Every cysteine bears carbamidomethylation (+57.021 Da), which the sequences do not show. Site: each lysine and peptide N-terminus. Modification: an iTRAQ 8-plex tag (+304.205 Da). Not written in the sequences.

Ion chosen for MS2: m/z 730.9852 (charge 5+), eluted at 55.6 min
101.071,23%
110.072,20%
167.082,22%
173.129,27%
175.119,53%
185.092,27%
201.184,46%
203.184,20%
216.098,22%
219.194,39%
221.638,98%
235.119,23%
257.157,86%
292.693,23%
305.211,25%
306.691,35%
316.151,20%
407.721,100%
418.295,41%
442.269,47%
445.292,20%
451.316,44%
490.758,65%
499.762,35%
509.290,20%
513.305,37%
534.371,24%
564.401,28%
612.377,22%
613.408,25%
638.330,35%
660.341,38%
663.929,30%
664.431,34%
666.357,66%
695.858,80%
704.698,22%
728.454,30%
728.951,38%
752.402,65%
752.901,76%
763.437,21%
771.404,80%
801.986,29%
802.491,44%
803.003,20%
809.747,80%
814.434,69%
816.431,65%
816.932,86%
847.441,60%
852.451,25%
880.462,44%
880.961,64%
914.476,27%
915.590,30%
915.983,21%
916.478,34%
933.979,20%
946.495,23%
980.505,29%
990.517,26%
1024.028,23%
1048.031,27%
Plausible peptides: {"HAVSDPSILDSLDLNEDEREVLINNINRR": "good"}
Error: -1.9 ppm
Share of listed intensity explained: 46%
Bond coverage: 11 of 28
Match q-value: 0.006
Peak labels: 110.072 (immonium H), 167.082 (internal PS-H2O), 175.119 (y(1)), 185.092 (internal PS), 221.638 (b(1)++), 257.157 (b(2)++), 305.211 (intact tag), 306.691 (b(3)++), 316.151 (internal LDS), 407.721 (b(5)++), 442.269 (b(1)), 490.758 (b(7)-H2O++), 499.762 (b(7)++), 509.290 (y(12)+++), 513.305 (b(2)), 612.377 (b(3)), 666.357 (y(16)+++), 704.698 (y(17)+++), 763.437 (y(12)++), 771.404 (y(19)+++), 809.747 (y(20)+++), 814.434 (b(5)), 933.979 (y(15)-NH3++), 946.495 (y(24)+++), 980.505 (b(7)-H2O), 990.517 (y(16)-NH3++), 1048.031 (y(17)-NH3++)

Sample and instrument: The sample analysed here came from Rattus rattus. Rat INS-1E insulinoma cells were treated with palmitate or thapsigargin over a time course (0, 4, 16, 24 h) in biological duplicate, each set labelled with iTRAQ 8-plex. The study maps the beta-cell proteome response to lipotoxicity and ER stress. Sample details: material: INS-1E insulinoma cells; strain: INS-1E. The peptides result from digestion with trypsin. MS instrument: LTQ Orbitrap Velos | fragmentation: HCD.